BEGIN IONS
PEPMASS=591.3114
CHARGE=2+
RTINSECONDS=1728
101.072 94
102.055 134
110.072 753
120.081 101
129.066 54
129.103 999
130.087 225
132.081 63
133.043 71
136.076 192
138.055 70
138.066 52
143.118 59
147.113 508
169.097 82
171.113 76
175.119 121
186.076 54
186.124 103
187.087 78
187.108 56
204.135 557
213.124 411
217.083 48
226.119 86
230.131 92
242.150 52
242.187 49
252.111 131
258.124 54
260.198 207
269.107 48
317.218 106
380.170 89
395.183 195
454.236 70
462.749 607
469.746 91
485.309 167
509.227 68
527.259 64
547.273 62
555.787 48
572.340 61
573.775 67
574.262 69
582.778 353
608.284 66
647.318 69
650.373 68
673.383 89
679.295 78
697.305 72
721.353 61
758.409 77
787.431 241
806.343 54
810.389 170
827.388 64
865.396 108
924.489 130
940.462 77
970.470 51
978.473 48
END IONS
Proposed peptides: {"AWHNTSPAIGK": 0.99}
Modifications: none
Elemental formula: C53H80N16O15
Theoretical neutral mass: 1180.5989 Da
Explained intensity: 63%
Bond coverage: 9 of 10
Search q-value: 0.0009
Peptide ends: one end was not made by the enzyme
Fragment matches: 110.07: imm. H; 129.10: y1-H2O; 130.09: y1-NH3; 143.12: internal IG-CO; 147.11: y1; 169.10: internal PA; 171.11: internal IG; 186.12: y2-H2O; 187.11: y2-NH3; 204.14: y2; 230.13: a2; 242.15: internal AIG; 252.11: internal HN; 258.12: b2; 317.22: y3; 395.18: b3; 454.24: y9-NH3++; 462.75: y9++; 485.31: y5; 509.23: b4; 547.27: y10-NH3++; 555.79: y10++; 572.34: y6; 673.38: y7; 679.30: b6-H2O; 697.31: b6; 787.43: y8; 865.40: b8; 924.49: y9; 978.47: b9

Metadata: The digestion used trypsin. Acquisition details: instrument Q Exactive, fragmentation HCD.